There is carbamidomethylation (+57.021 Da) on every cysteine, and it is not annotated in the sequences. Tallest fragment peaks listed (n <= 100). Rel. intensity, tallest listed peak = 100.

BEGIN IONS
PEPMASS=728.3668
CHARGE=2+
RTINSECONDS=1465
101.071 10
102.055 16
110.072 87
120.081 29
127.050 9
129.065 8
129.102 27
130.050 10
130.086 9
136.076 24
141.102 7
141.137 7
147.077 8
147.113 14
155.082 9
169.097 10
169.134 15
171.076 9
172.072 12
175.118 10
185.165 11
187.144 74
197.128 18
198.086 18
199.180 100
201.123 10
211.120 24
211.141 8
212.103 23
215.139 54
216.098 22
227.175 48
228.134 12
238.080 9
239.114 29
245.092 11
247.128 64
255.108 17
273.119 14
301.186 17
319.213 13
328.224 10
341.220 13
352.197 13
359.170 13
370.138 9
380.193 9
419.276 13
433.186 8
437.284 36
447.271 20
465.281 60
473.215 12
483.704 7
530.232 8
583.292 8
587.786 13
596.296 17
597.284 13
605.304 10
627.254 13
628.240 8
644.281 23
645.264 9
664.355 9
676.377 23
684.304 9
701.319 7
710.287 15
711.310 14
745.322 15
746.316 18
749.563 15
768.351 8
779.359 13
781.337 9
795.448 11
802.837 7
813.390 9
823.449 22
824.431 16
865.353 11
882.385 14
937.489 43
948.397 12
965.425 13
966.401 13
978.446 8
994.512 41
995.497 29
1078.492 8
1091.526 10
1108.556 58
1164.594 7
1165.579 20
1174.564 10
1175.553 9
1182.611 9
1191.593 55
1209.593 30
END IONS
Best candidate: IITHPNFNGNTLD (high, 99%)
Modified residues: none
Monoisotopic mass: 1454.7154 Da
Bonds covered: 9 of 12
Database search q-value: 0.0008
Protein: Trypsin (P00761)
Organism: Sus scrofa
Observed mass: 1454.719 Da
Cleavage: one end was not made by the enzyme
Order not shown by the fragments: P5-N6, L12-D13
Labelled peaks: y2 +LD at 247.128; b2 +II at 227.175; b3 +T at 328.224; b4 +H at 465.281; b6 +PN at 676.377; b7 +F at 823.449; b8 +N at 937.489; b9 +G at 994.512; b10 +N at 1108.556; b11 +T at 1209.593; b11 2+ at 605.304; b4-H2O at 447.271; b10-NH3 at 1091.526; b11-H2O at 1191.593; b11-H2O 2+ at 596.296; a2 at 199.180; a4 at 437.284; a7 at 795.448; GNT-H2O internal at 255.108; GNT internal at 273.119; ITH internal at 352.197; PNF internal at 359.170; NFNG internal at 433.186; PNFN internal at 473.215; PNFNG internal at 530.232; PNFNGN internal at 644.281; H immonium at 110.072; F immonium at 120.081

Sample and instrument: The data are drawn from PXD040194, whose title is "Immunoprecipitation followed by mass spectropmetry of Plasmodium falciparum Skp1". The sample was prepared from Plasmodium falciparum 3D7. The peptides result from digestion with trypsin. Measured on Q Exactive HF (HCD).